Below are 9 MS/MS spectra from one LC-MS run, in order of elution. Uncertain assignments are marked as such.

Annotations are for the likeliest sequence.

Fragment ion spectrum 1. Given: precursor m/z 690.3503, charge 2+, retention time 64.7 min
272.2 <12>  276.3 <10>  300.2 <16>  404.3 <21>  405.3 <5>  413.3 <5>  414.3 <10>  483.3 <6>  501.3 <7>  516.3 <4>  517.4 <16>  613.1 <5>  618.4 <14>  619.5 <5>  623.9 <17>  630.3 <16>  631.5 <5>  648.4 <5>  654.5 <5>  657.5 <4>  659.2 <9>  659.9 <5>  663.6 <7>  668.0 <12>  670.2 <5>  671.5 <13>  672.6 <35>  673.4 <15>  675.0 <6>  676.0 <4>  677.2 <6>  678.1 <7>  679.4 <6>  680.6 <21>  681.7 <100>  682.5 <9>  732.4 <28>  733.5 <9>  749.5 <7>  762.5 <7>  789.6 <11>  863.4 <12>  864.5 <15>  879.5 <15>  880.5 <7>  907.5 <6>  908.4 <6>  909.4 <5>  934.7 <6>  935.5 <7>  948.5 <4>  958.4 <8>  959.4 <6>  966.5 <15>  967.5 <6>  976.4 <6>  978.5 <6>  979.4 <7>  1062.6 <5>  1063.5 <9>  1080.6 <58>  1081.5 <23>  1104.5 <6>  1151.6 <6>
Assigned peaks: 272.2 a2, 276.3 y2, 300.2 b2, 404.3 y3, 405.3 y3 13C, 414.3 b3, 483.3 b4-H2O, 501.3 b4, 517.4 y4, 618.4 y5, 619.5 y5 13C, 630.3 b5-H2O, 631.5 b5-H2O 13C, 648.4 b5, 681.7 precursor-H2O(2+), 732.4 y6, 733.5 y6 13C, 762.5 b6, 863.4 b7, 879.5 y7, 880.5 y7 13C, 958.4 b8-H2O, 966.5 y8, 967.5 y8 13C, 976.4 b8, 1062.6 y9-H2O, 1063.5 y9-NH3, 1080.6 y9, 1081.5 y9 13C, 1104.5 b9
Top candidate: [+57.0215]-LENSFNTLQTR 65%

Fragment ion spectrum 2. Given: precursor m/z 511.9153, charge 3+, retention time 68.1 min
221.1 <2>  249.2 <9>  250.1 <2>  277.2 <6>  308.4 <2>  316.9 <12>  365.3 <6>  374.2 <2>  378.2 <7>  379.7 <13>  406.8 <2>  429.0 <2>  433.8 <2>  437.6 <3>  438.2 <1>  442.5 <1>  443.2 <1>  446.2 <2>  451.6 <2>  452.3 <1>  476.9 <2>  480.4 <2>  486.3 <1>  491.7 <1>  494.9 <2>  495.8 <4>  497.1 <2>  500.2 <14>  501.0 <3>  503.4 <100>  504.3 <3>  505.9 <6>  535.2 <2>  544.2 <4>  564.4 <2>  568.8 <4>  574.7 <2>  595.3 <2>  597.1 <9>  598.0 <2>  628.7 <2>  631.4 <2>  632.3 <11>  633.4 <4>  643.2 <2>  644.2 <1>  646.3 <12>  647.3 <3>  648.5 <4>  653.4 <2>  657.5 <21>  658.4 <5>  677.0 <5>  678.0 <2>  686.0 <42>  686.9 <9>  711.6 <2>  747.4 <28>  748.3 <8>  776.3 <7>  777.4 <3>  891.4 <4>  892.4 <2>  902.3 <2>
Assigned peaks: 221.1 b2, 316.9 y5(2+), 379.7 b7(2+) or y7-H2O(2+), 495.8 y9(2+), 500.2 b10(2+), 544.2 b5, 632.3 y5, 633.4 y5 13C, 657.5 y12(2+), 686.0 y13(2+), 776.3 y7, 777.4 y7 13C, 891.4 y8, 892.4 y8 13C, 902.3 b9
Top candidate: YGGEHVN[+0.9840]GSPFQLK 98%

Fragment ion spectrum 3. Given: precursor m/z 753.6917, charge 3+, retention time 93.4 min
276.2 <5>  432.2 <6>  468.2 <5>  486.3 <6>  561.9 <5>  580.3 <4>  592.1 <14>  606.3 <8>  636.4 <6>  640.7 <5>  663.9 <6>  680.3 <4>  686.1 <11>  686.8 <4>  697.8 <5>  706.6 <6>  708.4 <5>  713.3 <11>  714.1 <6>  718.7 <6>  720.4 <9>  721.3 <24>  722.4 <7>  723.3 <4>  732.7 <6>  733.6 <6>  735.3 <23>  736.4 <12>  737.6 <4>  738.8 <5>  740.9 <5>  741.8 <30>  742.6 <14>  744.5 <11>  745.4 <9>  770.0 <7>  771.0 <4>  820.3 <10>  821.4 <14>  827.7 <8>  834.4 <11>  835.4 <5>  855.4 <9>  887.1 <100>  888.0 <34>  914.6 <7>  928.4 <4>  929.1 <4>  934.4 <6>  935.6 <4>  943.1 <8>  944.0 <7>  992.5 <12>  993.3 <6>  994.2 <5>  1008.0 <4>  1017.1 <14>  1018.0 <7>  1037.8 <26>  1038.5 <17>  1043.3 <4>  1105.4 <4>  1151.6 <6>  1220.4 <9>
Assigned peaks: nothing assigned
Top candidate: unassigned

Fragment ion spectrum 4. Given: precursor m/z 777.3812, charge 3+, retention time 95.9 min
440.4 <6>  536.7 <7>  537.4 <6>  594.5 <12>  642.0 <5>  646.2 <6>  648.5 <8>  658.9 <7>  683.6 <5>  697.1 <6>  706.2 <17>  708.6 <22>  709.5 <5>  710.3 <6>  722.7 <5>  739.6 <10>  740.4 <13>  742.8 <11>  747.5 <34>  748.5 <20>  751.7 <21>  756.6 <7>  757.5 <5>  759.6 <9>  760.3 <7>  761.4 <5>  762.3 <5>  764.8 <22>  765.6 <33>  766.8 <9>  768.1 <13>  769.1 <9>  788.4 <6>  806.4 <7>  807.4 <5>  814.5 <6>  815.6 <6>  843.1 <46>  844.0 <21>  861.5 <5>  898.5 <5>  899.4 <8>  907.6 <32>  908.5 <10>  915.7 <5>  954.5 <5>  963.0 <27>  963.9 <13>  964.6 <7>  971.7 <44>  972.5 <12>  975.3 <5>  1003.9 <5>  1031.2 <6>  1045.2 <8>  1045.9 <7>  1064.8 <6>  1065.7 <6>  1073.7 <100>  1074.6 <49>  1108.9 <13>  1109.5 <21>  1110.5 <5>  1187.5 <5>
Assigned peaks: 594.5 y10(2+), 646.2 b6, 648.5 y5, 708.6 y12(2+), 760.3 y6-NH3, 764.8 y13(2+), 814.5 y14(2+), 843.1 y15(2+), 907.6 y16(2+), 915.7 b9, 971.7 y17(2+), 1045.2 y18(2+), 1073.7 y19(2+), 1108.9 y20(2+), 1187.5 y10
Top candidate: IAGFQEGVIVEN[+0.9840]GTHEQLMEK 95%

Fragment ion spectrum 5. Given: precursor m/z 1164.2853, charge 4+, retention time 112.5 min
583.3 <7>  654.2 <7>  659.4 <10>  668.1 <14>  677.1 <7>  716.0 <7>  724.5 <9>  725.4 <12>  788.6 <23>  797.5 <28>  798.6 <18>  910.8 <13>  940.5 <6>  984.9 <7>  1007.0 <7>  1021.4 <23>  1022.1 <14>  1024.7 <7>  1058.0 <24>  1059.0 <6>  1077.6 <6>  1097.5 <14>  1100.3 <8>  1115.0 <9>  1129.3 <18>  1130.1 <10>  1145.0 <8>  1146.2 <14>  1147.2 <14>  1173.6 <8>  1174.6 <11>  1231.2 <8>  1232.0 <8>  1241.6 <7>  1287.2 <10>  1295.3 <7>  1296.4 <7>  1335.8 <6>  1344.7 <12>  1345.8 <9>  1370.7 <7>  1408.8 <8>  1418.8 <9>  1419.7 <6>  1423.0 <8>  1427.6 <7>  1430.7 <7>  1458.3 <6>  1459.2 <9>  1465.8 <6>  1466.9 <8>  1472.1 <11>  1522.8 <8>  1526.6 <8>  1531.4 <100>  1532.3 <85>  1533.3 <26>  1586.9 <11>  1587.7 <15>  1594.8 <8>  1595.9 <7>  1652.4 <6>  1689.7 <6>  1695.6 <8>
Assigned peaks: 677.1 b12(2+), 797.5 b14(2+), 910.8 b16(2+) or y15(2+), 940.5 b8, 1021.4 y26(3+), 1077.6 b9, 1097.5 b19(2+), 1146.2 b20-H2O(2+) or b30(3+), 1173.6 y20(2+), 1231.2 y21(2+), 1295.3 y22(2+), 1344.7 y23(2+), 1408.8 b25-H2O(2+), 1430.7 y12-H2O, 1465.8 b13, 1531.4 y26(2+), 1695.6 y29(2+)
Top candidate: EIFHNEGIHSTSIQPEFVQDPLEEGEENKTNC[+71.0371]ILEC[+57.0215]GPDK 30%

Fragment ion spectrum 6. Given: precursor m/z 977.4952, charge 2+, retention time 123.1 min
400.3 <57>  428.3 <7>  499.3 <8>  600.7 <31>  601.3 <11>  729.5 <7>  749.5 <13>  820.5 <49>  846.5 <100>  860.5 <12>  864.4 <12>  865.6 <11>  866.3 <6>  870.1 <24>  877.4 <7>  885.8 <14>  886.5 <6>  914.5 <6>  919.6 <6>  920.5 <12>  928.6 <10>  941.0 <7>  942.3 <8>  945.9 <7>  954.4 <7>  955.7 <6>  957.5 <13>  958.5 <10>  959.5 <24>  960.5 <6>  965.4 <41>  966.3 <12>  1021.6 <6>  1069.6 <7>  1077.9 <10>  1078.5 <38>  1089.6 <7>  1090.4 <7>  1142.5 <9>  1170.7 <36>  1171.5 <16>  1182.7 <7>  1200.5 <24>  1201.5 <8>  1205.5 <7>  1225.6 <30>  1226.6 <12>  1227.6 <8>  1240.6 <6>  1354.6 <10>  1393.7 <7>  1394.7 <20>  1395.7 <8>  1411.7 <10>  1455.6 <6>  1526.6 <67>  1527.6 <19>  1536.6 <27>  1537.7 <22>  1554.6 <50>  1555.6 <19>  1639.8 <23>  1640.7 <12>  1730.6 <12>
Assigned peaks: 400.3 y4, 428.3 b4, 499.3 y5, 729.5 b7, 749.5 y7, 820.5 y15(2+), 846.5 y8-H2O, 864.4 y8, 870.1 y16(2+), 920.5 y17(2+), 965.4 y9, 966.3 y9 13C, 1078.5 y10, 1205.5 b11, 1225.6 y11, 1226.6 y11 13C, 1354.6 y12, 1393.7 y13-H2O, 1394.7 y13-NH3, 1395.7 y13-NH3 13C, 1411.7 y13, 1455.6 b13, 1526.6 y14, 1527.6 y14 13C, 1536.6 b14-H2O, 1554.6 b14, 1555.6 b14 13C, 1639.8 y15, 1640.7 y15 13C
Top candidate: NTVLN[+0.9840]GEFLTDSYVPGVK 99%

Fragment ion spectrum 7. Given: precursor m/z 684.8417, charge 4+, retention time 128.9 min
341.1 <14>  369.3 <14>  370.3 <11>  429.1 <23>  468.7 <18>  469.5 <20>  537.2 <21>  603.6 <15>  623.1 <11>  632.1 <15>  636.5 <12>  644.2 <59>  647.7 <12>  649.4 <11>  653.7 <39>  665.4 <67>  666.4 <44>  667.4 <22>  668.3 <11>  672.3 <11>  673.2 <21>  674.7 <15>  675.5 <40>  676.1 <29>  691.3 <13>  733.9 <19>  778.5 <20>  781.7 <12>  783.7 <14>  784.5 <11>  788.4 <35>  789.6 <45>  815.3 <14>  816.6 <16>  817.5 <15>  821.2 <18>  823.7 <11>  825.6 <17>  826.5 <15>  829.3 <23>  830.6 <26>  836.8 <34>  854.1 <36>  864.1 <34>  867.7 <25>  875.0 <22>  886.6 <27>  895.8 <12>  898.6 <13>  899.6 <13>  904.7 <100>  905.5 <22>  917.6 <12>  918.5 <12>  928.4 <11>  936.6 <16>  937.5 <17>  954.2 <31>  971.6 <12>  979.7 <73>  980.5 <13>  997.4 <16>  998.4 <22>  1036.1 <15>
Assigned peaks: 537.2 y4, 644.2 b6, 653.7 b17(3+), 665.4 y5, 778.5 y6, 788.4 b20(3+), 789.6 y12(2+), 829.3 b8, 836.8 y21(3+), 854.1 y13(2+), 864.1 b22(3+), 886.6 b16(2+), 904.7 y14(2+), 928.4 b9, 954.2 y15(2+), 979.7 b17(2+), 1036.1 b18(2+)
Top candidate: IDKDGDGQVTEQELKDWIQYVQK selected as M+1 85%

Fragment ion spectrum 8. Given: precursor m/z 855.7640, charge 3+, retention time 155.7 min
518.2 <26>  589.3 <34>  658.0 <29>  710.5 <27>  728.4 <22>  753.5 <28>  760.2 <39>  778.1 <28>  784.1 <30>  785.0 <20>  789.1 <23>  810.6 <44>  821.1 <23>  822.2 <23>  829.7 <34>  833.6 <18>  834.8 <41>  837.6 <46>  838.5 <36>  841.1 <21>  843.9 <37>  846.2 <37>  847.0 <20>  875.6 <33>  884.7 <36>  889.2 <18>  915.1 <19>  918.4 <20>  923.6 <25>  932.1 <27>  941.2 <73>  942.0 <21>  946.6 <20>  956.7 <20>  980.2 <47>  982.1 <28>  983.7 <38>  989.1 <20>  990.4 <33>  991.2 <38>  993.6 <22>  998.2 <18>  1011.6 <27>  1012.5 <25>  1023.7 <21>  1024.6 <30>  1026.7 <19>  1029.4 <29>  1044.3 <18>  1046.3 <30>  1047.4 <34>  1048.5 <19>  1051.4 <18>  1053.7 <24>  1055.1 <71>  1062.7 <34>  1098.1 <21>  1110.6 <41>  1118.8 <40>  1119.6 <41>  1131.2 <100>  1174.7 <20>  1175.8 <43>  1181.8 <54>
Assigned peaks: 518.2 y5, 589.3 y6, 710.5 b13(2+), 760.2 b14(2+), 778.1 y14(2+), 834.8 y15(2+), 889.2 b16(2+), 918.4 y9, 923.6 b17-H2O(2+), 989.1 b18(2+), 993.6 b10-H2O, 1011.6 b10, 1024.6 b19(2+), 1047.4 y10, 1048.5 y10 13C, 1131.2 b21(2+), 1174.7 b11, 1181.8 b22(2+)
Top candidate: TPLQGAQTTIYC[+71.0371]AVEESLANVTGK 40%

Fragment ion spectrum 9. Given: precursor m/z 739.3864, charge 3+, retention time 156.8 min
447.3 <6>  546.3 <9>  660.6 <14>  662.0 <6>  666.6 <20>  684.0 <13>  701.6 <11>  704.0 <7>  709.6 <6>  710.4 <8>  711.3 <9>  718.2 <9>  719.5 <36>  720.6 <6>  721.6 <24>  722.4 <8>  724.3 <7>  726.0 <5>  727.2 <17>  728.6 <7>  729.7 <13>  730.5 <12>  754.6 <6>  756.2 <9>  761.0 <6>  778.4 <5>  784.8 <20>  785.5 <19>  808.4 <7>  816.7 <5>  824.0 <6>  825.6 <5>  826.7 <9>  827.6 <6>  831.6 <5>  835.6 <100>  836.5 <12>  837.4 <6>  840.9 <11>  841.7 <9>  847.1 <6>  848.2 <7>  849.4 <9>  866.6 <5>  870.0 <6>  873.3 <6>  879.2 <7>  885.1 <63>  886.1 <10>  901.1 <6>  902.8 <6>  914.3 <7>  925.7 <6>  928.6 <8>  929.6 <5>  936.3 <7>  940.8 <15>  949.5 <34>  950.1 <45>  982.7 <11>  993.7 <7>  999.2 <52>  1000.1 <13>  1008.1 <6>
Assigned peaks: 447.3 b4, 546.3 b5, 666.6 y5 or y18(3+), 684.0 y12(2+), 719.5 y13(2+), 778.4 b7, 784.8 y14(2+), 835.6 y15(2+), 849.4 b8, 885.1 y16(2+), 949.5 y17(2+), 999.2 y18(2+)
Top candidate: AFVEVTMANTVSEGLQHLLR selected as M+1 85%

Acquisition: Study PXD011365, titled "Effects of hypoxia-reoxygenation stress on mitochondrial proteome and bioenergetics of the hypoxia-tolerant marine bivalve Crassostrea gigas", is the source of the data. The sample derives from Magallana gigas. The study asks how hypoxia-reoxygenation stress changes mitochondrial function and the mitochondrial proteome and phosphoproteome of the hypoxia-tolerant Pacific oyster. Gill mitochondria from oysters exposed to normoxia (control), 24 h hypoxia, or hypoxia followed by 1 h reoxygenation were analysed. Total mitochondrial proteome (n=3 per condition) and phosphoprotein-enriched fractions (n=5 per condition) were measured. The sample: material: gill mitochondria; extract: phosphoprotein-enriched mitochondrial proteins. Protease: trypsin. Fragmentation | CID. MS2 resolution: low (0.5 m/z tolerance).